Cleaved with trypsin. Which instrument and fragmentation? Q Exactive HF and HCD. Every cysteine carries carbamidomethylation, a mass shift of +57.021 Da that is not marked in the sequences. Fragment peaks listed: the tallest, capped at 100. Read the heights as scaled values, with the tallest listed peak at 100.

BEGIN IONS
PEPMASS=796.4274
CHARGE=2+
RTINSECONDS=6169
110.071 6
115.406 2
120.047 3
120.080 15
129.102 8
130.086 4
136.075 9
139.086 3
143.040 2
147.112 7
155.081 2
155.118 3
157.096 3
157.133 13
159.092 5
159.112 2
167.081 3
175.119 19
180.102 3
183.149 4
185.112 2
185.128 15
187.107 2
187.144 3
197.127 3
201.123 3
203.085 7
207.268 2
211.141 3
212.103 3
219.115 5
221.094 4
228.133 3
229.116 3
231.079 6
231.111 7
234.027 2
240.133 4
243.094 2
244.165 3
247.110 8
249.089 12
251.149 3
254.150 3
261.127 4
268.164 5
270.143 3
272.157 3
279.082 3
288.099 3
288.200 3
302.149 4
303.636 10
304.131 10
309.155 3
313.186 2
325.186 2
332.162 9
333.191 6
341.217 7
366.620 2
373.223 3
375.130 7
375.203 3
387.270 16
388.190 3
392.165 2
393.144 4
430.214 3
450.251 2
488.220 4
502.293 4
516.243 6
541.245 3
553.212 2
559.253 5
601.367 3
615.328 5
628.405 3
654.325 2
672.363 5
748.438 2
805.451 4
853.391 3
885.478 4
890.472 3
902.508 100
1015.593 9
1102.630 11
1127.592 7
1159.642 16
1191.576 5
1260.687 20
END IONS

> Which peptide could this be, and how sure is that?
ALM(ox)TGSLPGFVDVIR (0.99)

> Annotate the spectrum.
120.080 -> imm(F); 155.081 -> int(PG); 157.133 -> a_2; 175.119 -> y_1; 183.149 -> int(LP-CO); 185.128 -> b_2; 201.123 -> int(SL); 211.141 -> int(LP); 221.094 -> int(M(ox)T-CO); 231.079 -> int(M(ox)T-H2O); 249.089 -> int(M(ox)T); 261.127 -> int(LM(ox)); 268.164 -> b_3-CH4SO; 288.200 -> y_2; 302.149 -> int(PGF); 332.162 -> b_3; 387.270 -> y_3; 393.144 -> int(M(ox)TGS); 502.293 -> y_4; 516.243 -> int(PGFVD); 559.253 -> b_6-H2O; 601.367 -> y_5; 748.438 -> y_6; 805.451 -> y_7; 885.478 -> y_8-NH3; 902.508 -> y_8; 1015.593 -> y_9; 1102.630 -> y_10; 1159.642 -> y_11; 1260.687 -> y_12